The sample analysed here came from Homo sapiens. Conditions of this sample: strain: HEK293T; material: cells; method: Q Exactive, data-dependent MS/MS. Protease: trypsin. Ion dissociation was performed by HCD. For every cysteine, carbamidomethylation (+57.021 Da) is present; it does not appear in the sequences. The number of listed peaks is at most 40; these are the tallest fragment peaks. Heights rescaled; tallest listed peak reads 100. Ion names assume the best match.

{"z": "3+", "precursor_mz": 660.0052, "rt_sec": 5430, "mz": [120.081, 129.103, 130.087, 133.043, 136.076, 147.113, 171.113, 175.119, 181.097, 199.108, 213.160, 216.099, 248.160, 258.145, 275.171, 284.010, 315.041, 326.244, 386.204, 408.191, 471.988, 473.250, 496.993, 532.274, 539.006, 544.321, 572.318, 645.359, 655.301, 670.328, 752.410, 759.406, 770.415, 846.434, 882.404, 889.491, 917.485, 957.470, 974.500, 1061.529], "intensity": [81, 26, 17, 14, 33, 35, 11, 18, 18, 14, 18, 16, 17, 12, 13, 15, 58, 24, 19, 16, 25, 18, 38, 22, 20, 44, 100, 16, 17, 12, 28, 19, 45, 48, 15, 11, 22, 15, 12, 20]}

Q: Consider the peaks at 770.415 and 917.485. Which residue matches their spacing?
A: A residue mass of 147.068, that of phenylalanine (F), matches the observed gap of 147.070.

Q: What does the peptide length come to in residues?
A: It has 17 residues.

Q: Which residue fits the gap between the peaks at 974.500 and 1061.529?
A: Observed difference: 87.029. Matching residue: serine (S). Residue mass: 87.032.

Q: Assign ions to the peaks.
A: 147.113 is y1 +K | 275.171 is y2 +Q | 532.274 is y4 +EQ | 645.359 is y5 +L | 759.406 is y6 +N | 846.434 is y7 +S | 974.500 is y8 +Q | 1061.529 is y9 +S | 473.250 is b4 | 572.318 is b5 +V | 770.415 is b7 +PT | 917.485 is b8 +F | 129.103 is y1-H2O | 130.087 is y1-NH3 | 258.145 is y2-NH3 | 386.204 is y3-NH3 | 957.470 is y8-NH3 | 752.410 is b7-H2O | 544.321 is a5 | 889.491 is a8 | 171.113 is int. PT-CO | 181.097 is int. PT-H2O | 199.108 is int. PT | 216.099 is int. TN | 120.081 is immonium F

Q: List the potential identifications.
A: TRTNVPTFSQSNLEQQK (almost certain, 99%)

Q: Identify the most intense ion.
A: m/z 572.318 is assigned as b5, that is, the first 5 residues (TRTNV), charge 1+.

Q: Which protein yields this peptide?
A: S100P-binding protein (S100PBP, Q96BU1), residues 306 to 322.